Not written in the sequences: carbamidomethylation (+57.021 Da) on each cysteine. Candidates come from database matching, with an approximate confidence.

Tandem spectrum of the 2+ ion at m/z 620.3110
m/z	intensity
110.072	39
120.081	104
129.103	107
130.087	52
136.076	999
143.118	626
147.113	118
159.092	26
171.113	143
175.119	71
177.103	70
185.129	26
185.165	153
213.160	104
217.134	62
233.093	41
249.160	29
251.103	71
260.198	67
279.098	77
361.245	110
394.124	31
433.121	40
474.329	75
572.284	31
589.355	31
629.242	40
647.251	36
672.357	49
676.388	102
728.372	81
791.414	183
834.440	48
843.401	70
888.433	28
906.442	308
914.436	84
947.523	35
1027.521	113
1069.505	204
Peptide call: GLYDDSDLTLK
Assignment confidence: firm
Modifications: none | Theoretical neutral mass: 1238.6030 Da | Cleavages seen: 9 of 10 | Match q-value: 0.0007 | Order not fixed by the main ion series: G1-L2
Fragment ions:
136.076,imm Y
143.118,a2
906.442,y8
1069.505,y9
791.414,y7
171.113,b2
147.113,y1
361.245,y3
129.103,y1-H2O
676.388,y6
279.098,internal-YD
474.329,y4
251.103,internal-YD-CO
260.198,y2
130.087,y1-NH3
433.121,internal-DDSD
394.124,internal-YDD
589.355,y5
888.433,y8-H2O

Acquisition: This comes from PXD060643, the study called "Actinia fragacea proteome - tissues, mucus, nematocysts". Species of origin: Actinia fragacea. The proteins had been digested by trypsin. Acquisition: HCD on Q Exactive HF.